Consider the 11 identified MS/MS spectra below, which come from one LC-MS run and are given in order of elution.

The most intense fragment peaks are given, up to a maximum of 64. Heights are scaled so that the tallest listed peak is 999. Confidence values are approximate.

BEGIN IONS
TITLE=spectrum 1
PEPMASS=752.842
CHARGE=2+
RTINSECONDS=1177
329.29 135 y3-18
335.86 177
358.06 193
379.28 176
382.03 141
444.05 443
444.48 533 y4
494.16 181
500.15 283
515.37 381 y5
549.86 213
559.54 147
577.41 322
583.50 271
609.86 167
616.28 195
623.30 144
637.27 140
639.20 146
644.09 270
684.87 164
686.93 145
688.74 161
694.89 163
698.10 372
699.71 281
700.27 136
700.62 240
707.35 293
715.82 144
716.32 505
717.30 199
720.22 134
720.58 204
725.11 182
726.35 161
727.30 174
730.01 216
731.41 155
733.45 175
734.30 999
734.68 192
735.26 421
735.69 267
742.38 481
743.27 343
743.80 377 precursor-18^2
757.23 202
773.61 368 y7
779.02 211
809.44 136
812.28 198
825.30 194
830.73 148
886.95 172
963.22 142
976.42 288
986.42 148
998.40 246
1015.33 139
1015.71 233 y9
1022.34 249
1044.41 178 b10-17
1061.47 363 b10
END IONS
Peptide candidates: {"TASTENQEEAPTAR": "strong"}
PTMs: none
Calculated mass: 1503.6801 Da
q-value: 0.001
Protein's organism: Prymnesium parvum

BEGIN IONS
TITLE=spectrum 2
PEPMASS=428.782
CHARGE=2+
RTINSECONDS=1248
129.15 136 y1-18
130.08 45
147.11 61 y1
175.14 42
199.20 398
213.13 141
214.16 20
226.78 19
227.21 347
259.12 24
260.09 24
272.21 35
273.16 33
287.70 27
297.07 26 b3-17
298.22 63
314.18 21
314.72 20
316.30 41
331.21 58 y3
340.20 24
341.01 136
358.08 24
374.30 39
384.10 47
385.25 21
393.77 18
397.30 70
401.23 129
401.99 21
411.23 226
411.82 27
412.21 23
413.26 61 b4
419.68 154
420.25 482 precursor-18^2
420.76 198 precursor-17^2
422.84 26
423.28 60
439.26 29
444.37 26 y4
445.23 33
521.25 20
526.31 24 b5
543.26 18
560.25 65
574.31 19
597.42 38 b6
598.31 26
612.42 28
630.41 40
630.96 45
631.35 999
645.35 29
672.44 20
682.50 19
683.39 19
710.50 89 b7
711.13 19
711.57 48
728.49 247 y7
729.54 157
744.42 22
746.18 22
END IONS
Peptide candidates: {"KGQVIALK": "very strong"}
PTMs: none
Calculated mass: 855.5542 Da
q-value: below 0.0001
Protein's organism: Prymnesium parvum

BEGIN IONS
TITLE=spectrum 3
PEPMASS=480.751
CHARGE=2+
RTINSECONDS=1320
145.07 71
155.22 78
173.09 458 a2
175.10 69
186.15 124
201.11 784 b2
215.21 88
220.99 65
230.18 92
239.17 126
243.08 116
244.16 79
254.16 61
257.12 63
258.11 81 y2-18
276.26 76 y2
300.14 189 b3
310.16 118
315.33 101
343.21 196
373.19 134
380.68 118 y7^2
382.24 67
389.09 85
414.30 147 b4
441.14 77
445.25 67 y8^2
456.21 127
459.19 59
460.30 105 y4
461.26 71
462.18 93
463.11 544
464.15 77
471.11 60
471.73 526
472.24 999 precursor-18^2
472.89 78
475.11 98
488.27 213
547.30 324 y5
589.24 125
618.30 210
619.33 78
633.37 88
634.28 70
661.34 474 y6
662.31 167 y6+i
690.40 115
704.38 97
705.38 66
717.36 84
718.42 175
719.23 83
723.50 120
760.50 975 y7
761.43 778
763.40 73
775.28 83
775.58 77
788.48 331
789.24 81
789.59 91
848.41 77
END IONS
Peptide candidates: {"AEVNSAIEK": "very strong"}
PTMs: none
Calculated mass: 959.4924 Da
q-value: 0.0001
Protein's organism: Prymnesium parvum

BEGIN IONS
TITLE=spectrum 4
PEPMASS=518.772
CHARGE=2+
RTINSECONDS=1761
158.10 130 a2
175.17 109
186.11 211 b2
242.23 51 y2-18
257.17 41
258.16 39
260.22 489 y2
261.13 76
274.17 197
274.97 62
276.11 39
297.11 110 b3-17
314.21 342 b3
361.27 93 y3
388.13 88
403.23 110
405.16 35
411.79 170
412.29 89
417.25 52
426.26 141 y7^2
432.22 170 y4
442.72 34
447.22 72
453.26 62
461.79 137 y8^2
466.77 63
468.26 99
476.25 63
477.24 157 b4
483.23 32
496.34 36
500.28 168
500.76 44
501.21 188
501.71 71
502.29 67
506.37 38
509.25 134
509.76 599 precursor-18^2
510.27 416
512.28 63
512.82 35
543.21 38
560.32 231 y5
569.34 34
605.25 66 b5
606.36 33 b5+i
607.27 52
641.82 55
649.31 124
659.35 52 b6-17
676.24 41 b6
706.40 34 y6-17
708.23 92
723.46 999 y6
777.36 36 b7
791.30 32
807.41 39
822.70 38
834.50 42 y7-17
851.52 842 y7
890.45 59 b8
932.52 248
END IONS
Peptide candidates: {"NAQYQATLK": "very strong"}
PTMs: none
Calculated mass: 1035.5349 Da
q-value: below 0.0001
Protein's organism: Prymnesium parvum

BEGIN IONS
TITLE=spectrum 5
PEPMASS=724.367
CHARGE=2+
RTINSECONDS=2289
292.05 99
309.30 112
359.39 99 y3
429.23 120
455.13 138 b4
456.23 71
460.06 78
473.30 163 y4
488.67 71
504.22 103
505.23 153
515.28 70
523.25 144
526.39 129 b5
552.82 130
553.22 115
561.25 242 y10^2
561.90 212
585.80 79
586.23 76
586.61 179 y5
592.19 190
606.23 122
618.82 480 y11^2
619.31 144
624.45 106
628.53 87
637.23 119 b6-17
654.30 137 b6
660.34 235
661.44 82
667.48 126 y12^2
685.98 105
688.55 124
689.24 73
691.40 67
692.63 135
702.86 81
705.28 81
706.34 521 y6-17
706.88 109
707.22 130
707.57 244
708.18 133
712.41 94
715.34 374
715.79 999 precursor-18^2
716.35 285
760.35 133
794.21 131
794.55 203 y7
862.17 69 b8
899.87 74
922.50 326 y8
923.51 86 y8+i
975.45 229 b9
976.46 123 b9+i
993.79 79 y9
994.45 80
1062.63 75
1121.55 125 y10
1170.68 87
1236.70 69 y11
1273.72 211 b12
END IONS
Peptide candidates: {"NPDQAQAHLNAIR": "very strong"}
PTMs: none
Calculated mass: 1446.7328 Da
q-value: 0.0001
Protein's organism: Prymnesium parvum

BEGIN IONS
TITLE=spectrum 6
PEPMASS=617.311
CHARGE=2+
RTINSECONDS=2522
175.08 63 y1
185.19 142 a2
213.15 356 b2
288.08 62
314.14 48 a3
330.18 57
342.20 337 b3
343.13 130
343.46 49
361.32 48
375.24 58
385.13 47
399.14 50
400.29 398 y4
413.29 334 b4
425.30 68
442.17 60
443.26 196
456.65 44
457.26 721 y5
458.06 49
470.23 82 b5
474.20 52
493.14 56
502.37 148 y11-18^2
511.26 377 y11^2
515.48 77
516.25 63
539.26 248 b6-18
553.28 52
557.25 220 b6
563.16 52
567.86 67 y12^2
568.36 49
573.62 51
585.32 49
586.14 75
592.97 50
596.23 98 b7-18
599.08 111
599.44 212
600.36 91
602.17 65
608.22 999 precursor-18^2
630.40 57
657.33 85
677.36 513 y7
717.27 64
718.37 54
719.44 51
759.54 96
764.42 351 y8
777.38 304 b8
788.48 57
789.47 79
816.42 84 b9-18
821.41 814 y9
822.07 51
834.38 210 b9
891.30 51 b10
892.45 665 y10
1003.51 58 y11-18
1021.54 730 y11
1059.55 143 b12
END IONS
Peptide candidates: {"VLEAGSGYGGPAR": "very strong"}
PTMs: none
Calculated mass: 1232.6149 Da
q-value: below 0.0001
Protein's organism: Prymnesium parvum

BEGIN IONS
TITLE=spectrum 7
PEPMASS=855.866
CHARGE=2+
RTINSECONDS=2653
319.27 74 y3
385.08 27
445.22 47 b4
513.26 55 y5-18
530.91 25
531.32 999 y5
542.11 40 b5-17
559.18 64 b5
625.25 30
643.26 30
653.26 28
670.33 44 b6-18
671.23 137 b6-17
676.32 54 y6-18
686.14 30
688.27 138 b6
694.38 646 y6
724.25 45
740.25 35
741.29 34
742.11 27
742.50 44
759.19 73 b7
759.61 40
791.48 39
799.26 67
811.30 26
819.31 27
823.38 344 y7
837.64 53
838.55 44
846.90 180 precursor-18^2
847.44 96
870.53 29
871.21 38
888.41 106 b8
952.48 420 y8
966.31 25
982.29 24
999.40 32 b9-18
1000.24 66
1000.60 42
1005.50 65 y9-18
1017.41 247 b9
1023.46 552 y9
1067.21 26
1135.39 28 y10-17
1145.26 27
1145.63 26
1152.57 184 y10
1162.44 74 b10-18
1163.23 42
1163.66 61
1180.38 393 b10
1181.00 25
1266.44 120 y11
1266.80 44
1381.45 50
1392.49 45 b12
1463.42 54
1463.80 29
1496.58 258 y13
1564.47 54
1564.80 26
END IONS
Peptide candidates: {"ITDDNEAEEYPDATK": "very strong"}
PTMs: none
Calculated mass: 1709.7268 Da
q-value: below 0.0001
Protein's organism: Prymnesium parvum

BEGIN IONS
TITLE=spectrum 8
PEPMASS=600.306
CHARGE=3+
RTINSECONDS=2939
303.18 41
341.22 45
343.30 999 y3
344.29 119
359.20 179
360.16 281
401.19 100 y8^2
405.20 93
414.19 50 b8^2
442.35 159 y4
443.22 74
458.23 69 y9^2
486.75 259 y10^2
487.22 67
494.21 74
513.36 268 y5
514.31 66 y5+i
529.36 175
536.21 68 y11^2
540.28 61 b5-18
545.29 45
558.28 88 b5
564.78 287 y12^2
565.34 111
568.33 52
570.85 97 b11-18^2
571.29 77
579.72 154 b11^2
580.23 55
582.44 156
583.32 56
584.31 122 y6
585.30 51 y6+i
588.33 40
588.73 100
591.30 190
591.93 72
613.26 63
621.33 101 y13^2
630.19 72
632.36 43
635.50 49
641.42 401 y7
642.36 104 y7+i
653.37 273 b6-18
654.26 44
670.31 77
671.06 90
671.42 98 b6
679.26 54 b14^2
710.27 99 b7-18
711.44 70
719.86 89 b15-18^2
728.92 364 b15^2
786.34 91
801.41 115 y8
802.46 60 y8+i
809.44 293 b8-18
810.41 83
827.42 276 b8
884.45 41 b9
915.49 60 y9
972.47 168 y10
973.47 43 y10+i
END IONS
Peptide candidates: {"EGKDQIGVGNC[+57.0215]GAAVPVK": "very strong"}
PTMs: carbamidomethylation on C11
Calculated mass: 1797.9043 Da
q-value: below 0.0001
Protein's organism: Prymnesium parvum

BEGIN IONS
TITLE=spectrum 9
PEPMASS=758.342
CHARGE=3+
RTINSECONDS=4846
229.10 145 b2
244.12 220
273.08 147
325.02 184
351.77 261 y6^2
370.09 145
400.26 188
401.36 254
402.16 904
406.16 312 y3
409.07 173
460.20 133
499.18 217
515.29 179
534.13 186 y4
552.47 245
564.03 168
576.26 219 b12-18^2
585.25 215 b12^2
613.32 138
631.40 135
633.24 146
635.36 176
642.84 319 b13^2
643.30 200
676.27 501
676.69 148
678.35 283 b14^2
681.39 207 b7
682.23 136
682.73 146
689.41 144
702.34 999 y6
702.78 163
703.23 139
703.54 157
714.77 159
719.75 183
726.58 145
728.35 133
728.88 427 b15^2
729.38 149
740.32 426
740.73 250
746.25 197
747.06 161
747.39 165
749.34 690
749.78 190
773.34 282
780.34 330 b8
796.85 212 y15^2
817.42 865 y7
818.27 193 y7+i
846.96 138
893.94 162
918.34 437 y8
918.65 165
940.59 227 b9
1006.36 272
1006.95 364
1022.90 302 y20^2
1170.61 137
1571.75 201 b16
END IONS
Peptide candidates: {"EVPGAQVVC[+57.0215]SAADATDPAQC[+57.0215]AR": "strong"}
PTMs: carbamidomethylation on C9 and carbamidomethylation on C20
Calculated mass: 2272.0212 Da
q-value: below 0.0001
Protein's organism: Prymnesium parvum

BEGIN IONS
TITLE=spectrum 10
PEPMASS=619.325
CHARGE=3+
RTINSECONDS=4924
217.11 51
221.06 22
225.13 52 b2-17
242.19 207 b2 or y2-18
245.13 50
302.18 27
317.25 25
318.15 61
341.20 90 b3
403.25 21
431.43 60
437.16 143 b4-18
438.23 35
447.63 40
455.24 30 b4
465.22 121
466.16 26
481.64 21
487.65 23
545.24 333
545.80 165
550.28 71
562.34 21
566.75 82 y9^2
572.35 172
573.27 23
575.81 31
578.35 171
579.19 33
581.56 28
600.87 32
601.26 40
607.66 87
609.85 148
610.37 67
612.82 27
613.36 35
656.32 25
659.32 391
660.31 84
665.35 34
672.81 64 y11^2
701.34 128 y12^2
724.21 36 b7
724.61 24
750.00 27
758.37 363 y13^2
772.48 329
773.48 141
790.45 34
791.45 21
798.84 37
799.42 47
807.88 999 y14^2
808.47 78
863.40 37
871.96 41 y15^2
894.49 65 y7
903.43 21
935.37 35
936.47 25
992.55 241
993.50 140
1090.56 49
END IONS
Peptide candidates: {"IQVNGPDTHPVYQFLK": "very strong"}
PTMs: none
Calculated mass: 1854.9628 Da
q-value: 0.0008
Protein's organism: Prymnesium parvum

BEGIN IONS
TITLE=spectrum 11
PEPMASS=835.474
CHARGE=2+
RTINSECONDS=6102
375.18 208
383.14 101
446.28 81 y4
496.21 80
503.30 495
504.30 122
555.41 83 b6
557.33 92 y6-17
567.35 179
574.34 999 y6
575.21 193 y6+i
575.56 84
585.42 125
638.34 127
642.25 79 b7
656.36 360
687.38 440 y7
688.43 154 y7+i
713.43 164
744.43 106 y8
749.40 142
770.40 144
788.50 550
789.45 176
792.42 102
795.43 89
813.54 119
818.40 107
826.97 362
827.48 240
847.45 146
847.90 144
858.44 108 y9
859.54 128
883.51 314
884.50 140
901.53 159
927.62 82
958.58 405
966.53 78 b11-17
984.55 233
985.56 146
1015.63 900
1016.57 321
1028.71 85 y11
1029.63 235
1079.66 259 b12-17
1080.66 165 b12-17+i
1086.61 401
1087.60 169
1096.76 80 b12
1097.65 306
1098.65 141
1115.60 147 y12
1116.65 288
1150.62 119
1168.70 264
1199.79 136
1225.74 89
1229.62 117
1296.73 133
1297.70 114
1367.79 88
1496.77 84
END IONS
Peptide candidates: {"AASVLISGLNGLGAEVAK": "strong"}
PTMs: none
Calculated mass: 1668.9410 Da
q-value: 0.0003
Protein's organism: Prymnesium parvum

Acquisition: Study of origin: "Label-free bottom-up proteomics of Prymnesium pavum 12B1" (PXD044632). The sample comes from Prymnesium parvum. Experimental condition: strain: 12B1; material: lyophilized cell pellet; extract: tryptic peptides (urea/SDS lysate). The proteins were cleaved with trypsin. MS2 spectra: CID, acquired on Orbitrap Fusion. MS2 resolution: low (0.5 m/z tolerance).